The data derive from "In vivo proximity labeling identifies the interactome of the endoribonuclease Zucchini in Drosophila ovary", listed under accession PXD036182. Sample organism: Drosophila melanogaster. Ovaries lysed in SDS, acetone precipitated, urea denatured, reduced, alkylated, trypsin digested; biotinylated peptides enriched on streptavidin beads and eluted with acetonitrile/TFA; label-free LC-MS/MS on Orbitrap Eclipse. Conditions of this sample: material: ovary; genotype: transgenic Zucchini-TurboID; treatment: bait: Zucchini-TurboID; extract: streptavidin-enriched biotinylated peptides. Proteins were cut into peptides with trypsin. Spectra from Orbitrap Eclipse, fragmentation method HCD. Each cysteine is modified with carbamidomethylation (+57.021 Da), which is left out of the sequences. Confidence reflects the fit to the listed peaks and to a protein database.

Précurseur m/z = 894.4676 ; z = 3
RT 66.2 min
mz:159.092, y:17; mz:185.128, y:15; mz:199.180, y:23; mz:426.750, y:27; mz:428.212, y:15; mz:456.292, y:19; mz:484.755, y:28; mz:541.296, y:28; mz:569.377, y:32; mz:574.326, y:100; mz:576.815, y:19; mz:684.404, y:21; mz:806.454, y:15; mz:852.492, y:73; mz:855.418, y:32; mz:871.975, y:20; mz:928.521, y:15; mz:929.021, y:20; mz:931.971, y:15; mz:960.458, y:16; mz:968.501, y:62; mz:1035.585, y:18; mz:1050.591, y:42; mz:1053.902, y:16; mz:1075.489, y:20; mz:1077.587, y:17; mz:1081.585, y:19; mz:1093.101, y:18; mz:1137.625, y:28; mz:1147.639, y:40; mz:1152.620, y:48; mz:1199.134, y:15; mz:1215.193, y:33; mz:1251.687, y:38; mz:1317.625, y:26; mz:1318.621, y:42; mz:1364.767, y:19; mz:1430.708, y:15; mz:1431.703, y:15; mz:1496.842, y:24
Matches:
1. MRYVAAYLLAVLGGKDSPANSDLEK	probable
Modifications: none
Elemental formula: C119H193N31O37S
Error: -3.2 ppm
Intensity explained: 40%
Bond coverage: 8 of 24
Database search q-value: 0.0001
Stretches of unproven order: M1-Y7, G13-K15, S17-K25
Assignments:
mz:159.092, y:17, assignment:?; mz:185.128, y:15, assignment:?; mz:199.180, y:23, assignment:?; mz:426.750, y:27, assignment:?; mz:428.212, y:15, assignment:b7++; mz:456.292, y:19, assignment:?; mz:484.755, y:28, assignment:b8++; mz:541.296, y:28, assignment:b9++; mz:569.377, y:32, assignment:?; mz:574.326, y:100, assignment:?; mz:576.815, y:19, assignment:b10++; mz:684.404, y:21, assignment:?; mz:806.454, y:15, assignment:?; mz:852.492, y:73, assignment:?; mz:855.418, y:32, assignment:b7+; mz:871.975, y:20, assignment:?; mz:928.521, y:15, assignment:?; mz:929.021, y:20, assignment:?; mz:931.971, y:15, assignment:?; mz:960.458, y:16, assignment:y9+; mz:968.501, y:62, assignment:b8+; mz:1035.585, y:18, assignment:?; mz:1050.591, y:42, assignment:?; mz:1053.902, y:16, assignment:?; mz:1075.489, y:20, assignment:y10+; mz:1077.587, y:17, assignment:?; mz:1081.585, y:19, assignment:b9+; mz:1093.101, y:18, assignment:?; mz:1137.625, y:28, assignment:?; mz:1147.639, y:40, assignment:?; mz:1152.620, y:48, assignment:b10+; mz:1199.134, y:15, assignment:?; mz:1215.193, y:33, assignment:?; mz:1251.687, y:38, assignment:b11+; mz:1317.625, y:26, assignment:y13+; mz:1318.621, y:42, assignment:y13+ iso1; mz:1364.767, y:19, assignment:b12+; mz:1430.708, y:15, assignment:y14+; mz:1431.703, y:15, assignment:y14+ iso1; mz:1496.842, y:24, assignment:?